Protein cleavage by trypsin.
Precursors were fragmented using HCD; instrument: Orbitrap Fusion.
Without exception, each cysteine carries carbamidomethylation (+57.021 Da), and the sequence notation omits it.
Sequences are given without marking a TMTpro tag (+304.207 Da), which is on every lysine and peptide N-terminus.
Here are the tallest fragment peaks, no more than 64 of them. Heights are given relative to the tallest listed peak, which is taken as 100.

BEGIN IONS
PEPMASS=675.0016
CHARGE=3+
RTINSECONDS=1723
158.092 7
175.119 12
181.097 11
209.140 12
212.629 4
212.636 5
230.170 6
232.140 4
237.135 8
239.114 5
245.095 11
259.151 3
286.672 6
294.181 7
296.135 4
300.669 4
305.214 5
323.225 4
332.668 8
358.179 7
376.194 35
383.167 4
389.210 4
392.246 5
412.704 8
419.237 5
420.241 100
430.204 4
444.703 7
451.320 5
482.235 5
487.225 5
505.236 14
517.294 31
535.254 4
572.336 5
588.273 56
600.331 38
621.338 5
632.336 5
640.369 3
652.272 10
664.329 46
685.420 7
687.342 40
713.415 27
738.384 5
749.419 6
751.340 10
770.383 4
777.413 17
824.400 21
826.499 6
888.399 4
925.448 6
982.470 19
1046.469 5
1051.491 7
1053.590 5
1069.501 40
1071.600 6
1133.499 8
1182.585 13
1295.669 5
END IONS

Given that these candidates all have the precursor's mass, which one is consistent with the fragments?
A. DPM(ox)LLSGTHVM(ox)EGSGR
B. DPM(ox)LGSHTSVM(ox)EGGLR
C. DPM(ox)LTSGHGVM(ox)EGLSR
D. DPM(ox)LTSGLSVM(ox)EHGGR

Pick A, DPM(ox)LLSGTHVM(ox)EGSGR. The b and y ion matches total 15 for A, 5 for B, 5 for C and 8 for D.

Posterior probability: 99%
Fragment ions: 420.241: b1+; 588.273: y6-CH4SO+; 664.329: b3+; 1069.501: y11-CH4SO+; 687.342: y7-CH4SO+; 600.331: b3-CH4SO+; 376.194: y4+; 517.294: b2+; 713.415: b4-CH4SO+; 824.400: b12++; 982.470: y10-CH4SO+; 777.413: b4+; 505.236: y5+; 1182.585: y12-CH4SO+; 209.140: internal HV-CO; 175.119: y1+; 245.095: internal PM(ox); 751.340: y7+; 652.272: y6+; 237.135: internal HV; 412.704: y8-CH4SO++; 1133.499: y11+; 444.703: y8++; 358.179: y4-H2O+; 158.092: y1-NH3+; 1071.600: b8-CH4SO+; 925.448: y9-CH4SO+; 826.499: b5-CH4SO+; 749.419: a4+; 305.214: cleaved tag; 487.225: y5-H2O+; 392.246: a1+; 1046.469: y10+; 239.114: internal TH; 1295.669: y13-CH4SO+; 232.140: y2+; 888.399: y8+; 296.135: internal GTH; 535.254: y15+++; 383.167: internal SGTH